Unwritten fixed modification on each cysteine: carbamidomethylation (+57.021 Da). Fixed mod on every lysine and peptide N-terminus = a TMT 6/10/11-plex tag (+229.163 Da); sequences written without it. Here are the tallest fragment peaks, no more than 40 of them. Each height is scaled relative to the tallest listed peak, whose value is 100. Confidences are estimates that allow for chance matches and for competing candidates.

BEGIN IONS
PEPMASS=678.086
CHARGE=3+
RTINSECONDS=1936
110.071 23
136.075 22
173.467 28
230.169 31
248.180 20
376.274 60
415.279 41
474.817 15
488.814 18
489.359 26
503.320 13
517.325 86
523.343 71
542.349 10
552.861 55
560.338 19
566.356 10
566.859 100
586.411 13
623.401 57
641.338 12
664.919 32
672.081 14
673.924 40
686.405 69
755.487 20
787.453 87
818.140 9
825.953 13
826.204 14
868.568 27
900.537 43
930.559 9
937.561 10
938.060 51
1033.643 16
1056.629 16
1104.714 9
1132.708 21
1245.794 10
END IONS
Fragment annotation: Y immonium (136.075), cleaved tag (230.169), y1 (376.274), b3^2 (415.279), b4^2 (488.814), b5^2 (517.325), y2 (523.343), b6^2 (566.859), b7^2 (623.401), b8-H2O^2 (664.919), p-H2O^3 (672.081), b8^2 (673.924), y3 (686.405), y4 (787.453), y5 (900.537), b5 (1033.643), y7 (1056.629), a6 (1104.714), b6 (1132.708), b7 (1245.794)
Ranked matches: {"KIEFGVLTYFK": "99%"}
Elemental formula: C91[13C]12H161N16[15N]3O22
Theoretical neutral mass: 2031.2377 Da
Bond coverage: 8 of 10
From protein: Valine--tRNA ligase, mitochondrial (CTHT_0011860, G0S102)
Position in protein: 279-289
Species: Chaetomium thermophilum
Neutral mass: 2031.236 Da
Residues the ladder does not order: K1-E3

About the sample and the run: This one is from Thermochaetoides thermophila. Sample conditions: strain: CGMCC 3.17990; material: mycelium; medium: CCM medium; time: 3 days growth; temperature: 30, 50 and 55 °C mixed in one TMT set; fraction: 13. Protease for the digest: trypsin. Acquired on Q Exactive Plus with HCD.